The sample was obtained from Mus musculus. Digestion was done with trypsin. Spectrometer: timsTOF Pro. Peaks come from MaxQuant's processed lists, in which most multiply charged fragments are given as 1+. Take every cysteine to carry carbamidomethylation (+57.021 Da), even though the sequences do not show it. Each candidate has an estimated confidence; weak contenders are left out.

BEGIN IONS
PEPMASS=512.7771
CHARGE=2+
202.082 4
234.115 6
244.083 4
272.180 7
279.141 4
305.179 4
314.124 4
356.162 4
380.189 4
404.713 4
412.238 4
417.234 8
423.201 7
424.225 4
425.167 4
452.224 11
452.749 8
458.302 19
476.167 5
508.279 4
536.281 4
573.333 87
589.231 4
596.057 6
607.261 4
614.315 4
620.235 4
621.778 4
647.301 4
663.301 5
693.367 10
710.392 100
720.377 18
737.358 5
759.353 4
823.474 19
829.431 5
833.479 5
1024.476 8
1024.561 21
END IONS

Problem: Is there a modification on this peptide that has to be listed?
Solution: No modifications to list.

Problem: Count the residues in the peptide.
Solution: It contains 9 residues.

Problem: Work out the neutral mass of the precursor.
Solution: In daltons, 1023.540, from (m/z − 1.00728) × 2.

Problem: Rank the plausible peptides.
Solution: SNIHDGIIR (prob. 0.99)

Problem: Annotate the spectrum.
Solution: 458.302 is y(4); 573.333 is y(5); 710.392 is y(6); 823.474 is y(7); 412.238 is y(7)^2; 202.082 is b(2); 452.224 is b(4); 737.358 is b(7); 693.367 is y(6)-NH3

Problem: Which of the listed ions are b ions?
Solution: b2, b4 and b7.

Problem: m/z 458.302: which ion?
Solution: The m/z 458.302 peak is y(4), meaning the last 4 residues (GIIR), charge 1+.

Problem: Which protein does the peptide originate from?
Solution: UPAR/Ly6 domain-containing protein (Gm34531, A0ABA7IXG5), residues 94 to 102.